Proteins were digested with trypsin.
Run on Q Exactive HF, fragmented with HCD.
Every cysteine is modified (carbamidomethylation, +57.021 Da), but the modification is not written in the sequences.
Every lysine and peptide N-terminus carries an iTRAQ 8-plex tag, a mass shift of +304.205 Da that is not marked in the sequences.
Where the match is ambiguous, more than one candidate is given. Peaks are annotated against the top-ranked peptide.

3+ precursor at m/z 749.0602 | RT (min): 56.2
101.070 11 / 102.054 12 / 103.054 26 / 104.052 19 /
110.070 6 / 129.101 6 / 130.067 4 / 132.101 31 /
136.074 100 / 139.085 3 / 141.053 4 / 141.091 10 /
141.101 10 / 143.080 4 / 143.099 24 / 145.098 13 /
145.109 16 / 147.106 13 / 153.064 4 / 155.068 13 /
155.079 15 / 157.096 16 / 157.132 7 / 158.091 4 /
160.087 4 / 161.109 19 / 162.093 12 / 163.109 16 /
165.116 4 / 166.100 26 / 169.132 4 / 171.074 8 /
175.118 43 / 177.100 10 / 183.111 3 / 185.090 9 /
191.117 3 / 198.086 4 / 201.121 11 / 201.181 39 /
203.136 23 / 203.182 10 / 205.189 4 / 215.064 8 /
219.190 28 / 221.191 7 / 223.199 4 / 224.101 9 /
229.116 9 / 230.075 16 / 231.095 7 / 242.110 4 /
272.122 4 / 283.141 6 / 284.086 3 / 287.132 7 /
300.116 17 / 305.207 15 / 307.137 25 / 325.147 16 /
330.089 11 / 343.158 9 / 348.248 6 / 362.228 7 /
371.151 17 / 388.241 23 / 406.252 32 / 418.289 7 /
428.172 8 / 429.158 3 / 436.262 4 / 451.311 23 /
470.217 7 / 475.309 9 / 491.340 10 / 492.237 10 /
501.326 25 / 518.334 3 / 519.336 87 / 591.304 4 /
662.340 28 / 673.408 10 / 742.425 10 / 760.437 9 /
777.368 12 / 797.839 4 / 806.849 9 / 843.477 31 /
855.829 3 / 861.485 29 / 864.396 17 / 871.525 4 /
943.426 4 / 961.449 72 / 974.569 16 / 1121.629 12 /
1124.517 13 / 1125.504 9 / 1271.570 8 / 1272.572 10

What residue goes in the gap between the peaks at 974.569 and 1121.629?
They sit 147.060 apart, and that matches phenylalanine (F) (residue mass 147.068).

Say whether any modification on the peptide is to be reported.
No, there is none to report.

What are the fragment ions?
102.054  immonium E
136.074  immonium Y
158.091  y1-NH3
175.118  y1
224.101  int PGS-H2O
242.110  int PGS
287.132  y2-NH3
300.116  int PSD
305.207  whole tag
343.158  int PGST
371.151  int PSDA
406.252  b1
470.217  int PSDAV
491.340  a2
492.237  y4
501.326  b2-H2O
519.336  b2
591.304  y5
662.340  y6
673.408  b4
742.425  b5-H2O
760.437  b5
777.368  y7
843.477  b6-H2O
861.485  b6
864.396  y8
943.426  y9-H2O
961.449  y9
974.569  b7
1121.629  b8
1124.517  y10
1271.570  y11
1272.572  y11 13C

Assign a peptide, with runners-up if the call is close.
TIPGSTIFYPSDAVSTER, 0.99

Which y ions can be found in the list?
y1, y4, y5, y6, y7, y8, y9, y10 and y11.

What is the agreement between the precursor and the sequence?
The mass error is +0.3 ppm, as the calculated m/z is 749.0600.